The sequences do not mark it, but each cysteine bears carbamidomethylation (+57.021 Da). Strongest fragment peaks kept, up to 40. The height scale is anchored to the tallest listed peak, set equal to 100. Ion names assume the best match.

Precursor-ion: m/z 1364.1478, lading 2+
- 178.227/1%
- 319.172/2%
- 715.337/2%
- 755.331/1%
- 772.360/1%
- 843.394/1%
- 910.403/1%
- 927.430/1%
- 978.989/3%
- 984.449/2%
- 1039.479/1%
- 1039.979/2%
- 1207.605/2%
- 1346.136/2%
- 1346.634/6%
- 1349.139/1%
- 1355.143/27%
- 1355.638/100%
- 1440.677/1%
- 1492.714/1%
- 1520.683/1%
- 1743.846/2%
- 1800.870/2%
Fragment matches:
parent-NH3^2: 1355.638
parent-H2O^2: 1355.143
y21^2: 978.989
y20: 1800.870
y19: 1743.846
y3: 319.172
y13: 1207.605
b11: 984.449
y7: 715.337
y16: 1492.714
y8: 772.360
b10: 927.430
b10-NH3: 910.403
y8-NH3: 755.331
b17: 1520.683
y9: 843.394
Best candidate: QGPSGASGERGPPGPMGPPGLAGPP(ox)GESGR
Estimated probability: 35%

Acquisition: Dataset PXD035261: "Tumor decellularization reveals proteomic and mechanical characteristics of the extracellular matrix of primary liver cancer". Sample source (organism): Homo sapiens. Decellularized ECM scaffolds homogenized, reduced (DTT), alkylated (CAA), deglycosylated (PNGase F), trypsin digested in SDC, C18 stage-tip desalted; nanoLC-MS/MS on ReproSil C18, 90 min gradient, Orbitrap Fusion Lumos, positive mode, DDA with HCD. Protease: trypsin. The instrument in this experiment was Orbitrap Fusion Lumos; ions were fragmented by HCD.